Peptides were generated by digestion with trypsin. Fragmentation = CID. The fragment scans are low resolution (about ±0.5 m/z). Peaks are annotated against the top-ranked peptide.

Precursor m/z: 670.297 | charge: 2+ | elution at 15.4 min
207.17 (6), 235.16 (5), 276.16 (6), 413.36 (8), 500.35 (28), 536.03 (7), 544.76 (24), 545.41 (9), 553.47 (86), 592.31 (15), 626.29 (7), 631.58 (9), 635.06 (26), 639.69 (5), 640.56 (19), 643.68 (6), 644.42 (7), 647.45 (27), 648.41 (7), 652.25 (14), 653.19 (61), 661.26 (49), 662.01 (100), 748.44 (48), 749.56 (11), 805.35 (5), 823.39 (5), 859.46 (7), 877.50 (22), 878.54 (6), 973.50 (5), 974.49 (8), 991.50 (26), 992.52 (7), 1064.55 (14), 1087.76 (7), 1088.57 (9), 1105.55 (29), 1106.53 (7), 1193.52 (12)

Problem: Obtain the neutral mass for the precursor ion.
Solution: Neutral mass = 2 × (m/z − 1.00728) = 1338.579 Da.

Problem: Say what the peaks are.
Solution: 276.16 [y2 +EK]; 413.36 [y3 +H]; 500.35 [y4 +S]; 647.45 [y5 +F]; 748.44 [y6 +T]; 877.50 [y7 +E]; 991.50 [y8 +N]; 1105.55 [y9 +N]; 553.47 [y9^2]; 635.06 [y10^2 +Y]; 235.16 [b2 +AY]; 592.31 [b5 +NNE]; 1064.55 [b9]; 1193.52 [b10 +E]; 859.46 [y7-H2O]; 973.50 [y8-H2O]; 974.49 [y8-NH3]; 1088.57 [y9-NH3]; 823.39 [b7-NH3]; 207.17 [a2]; 661.26 [precursor-H2O^2]; 648.41 [y5 13C]; 749.56 [y6 13C]; 878.54 [y7 13C]; 992.52 [y8 13C]; 1106.53 [y9 13C]

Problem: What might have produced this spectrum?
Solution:
1) AYNNETFSHEK: almost certain, 99%